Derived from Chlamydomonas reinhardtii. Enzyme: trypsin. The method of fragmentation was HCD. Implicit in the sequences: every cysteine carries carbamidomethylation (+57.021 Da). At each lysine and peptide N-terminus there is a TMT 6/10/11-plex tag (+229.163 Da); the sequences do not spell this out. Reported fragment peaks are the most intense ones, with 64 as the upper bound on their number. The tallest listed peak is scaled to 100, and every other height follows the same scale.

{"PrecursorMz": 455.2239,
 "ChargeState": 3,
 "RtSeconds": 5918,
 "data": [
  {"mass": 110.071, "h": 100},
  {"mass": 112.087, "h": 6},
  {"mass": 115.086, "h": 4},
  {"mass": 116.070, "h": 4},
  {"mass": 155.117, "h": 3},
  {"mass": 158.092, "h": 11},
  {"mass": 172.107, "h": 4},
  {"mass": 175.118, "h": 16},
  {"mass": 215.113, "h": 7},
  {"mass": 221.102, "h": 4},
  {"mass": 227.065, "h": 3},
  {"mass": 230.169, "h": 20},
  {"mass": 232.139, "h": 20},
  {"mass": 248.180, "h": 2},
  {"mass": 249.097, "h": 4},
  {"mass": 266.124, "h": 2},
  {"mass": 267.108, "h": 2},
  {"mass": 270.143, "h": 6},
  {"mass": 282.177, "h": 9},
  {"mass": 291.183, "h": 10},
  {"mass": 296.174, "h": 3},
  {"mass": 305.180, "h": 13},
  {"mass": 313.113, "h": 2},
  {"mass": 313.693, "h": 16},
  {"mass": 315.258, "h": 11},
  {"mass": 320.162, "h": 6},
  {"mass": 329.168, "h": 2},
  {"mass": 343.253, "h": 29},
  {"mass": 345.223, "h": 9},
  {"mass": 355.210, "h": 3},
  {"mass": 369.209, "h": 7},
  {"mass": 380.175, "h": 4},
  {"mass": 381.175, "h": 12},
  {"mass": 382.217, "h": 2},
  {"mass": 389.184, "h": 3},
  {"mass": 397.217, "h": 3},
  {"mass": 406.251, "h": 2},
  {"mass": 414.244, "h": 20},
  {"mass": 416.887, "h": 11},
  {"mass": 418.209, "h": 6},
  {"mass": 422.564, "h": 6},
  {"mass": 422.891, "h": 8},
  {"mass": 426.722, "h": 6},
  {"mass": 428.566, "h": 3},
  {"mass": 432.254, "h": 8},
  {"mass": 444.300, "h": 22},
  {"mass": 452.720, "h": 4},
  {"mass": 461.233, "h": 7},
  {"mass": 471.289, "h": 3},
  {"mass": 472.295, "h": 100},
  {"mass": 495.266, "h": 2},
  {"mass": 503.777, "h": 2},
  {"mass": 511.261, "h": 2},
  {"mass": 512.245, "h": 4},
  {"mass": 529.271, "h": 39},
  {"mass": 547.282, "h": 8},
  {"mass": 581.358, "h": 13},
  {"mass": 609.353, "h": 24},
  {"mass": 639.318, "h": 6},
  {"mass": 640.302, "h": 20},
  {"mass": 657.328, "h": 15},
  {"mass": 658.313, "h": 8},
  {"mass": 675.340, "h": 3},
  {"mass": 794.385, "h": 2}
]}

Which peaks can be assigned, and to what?
110.071: imm H, 112.087: imm R-NH3, 158.092: y1-NH3+, 175.118: y1+, 215.113: y2-NH3+, 230.169: intact tag, 232.139: y2+, 249.097: EH-H2O internal, 266.124: HQ internal, 267.108: EH internal, 296.174: b3-H2O++, 305.180: b3++, 315.258: a1+, 329.168: y6-H3PO4++, 343.253: b1+, 345.223: y3+, 369.209: b4++, 414.244: y4-H3PO4+, 418.209: b5-NH3++, 422.564: p-H3PO4+++, 426.722: b5++, 444.300: a2+, 461.233: b6-H3PO4++, 472.295: b2+, 529.271: y5-H3PO4+, 581.358: a3+, 609.353: b3+, 657.328: y6-H3PO4+, 794.385: y7-H3PO4+

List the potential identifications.
LEHQDS[Phospho]LGR (confidence 99%)

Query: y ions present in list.
y1, y2 and y3.

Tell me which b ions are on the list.
b1, b2, b3, b4 and b5.

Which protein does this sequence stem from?
Uncharacterized protein (CHLRE_16g680342v5, A0A2K3CVY4), residues 557 to 565.

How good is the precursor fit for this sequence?
Since the calculated m/z is 455.2238, the error works out to +0.2 ppm.